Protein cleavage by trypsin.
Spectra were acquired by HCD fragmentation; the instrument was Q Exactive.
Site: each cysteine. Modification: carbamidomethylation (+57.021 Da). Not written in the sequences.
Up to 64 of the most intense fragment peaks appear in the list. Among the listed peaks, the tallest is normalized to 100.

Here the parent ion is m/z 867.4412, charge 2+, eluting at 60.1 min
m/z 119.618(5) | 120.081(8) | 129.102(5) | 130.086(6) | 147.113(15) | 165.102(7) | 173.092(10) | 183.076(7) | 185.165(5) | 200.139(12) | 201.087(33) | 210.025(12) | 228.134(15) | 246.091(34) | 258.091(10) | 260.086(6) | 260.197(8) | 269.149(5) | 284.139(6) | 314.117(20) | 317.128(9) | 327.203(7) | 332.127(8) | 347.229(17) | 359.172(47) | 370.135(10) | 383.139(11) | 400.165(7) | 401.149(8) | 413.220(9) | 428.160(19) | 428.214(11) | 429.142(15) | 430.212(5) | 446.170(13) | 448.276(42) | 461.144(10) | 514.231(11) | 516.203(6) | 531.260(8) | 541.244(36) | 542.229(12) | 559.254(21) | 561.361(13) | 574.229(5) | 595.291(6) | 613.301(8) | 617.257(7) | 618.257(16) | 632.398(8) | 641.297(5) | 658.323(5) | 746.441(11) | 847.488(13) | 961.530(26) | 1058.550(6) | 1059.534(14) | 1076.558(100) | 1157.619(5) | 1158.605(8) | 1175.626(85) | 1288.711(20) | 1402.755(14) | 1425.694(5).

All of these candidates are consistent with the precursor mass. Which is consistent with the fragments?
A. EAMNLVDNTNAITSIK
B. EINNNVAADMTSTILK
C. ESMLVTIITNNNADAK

Answer: A
Matched b and y ion counts: 18 for A, 3 for B and 1 for C.

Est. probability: 99%
Annotated peaks: 129.102 -> y1-H2O; 130.086 -> y1-NH3; 147.113 -> y1; 173.092 -> a2; 183.076 -> b2-H2O; 200.139 -> internal-NL-CO; 201.087 -> b2; 228.134 -> internal-NL; 246.091 -> internal-MN; 260.197 -> y2; 314.117 -> b3-H2O; 317.128 -> internal-AMN; 327.203 -> internal-NLV; 332.127 -> b3; 347.229 -> y3; 359.172 -> internal-MNL; 428.160 -> b4-H2O; 429.142 -> b4-NH3; 430.212 -> internal-AMNL; 446.170 -> b4; 448.276 -> y4; 531.260 -> a5; 541.244 -> b5-H2O; 542.229 -> b5-NH3; 559.254 -> b5; 561.361 -> y5; 632.398 -> y6; 641.297 -> b6-NH3; 658.323 -> b6; 746.441 -> y7; 847.488 -> y8; 961.530 -> y9; 1058.550 -> y10-H2O; 1059.534 -> y10-NH3; 1076.558 -> y10; 1157.619 -> y11-H2O; 1158.605 -> y11-NH3; 1175.626 -> y11; 1288.711 -> y12; 1402.755 -> y13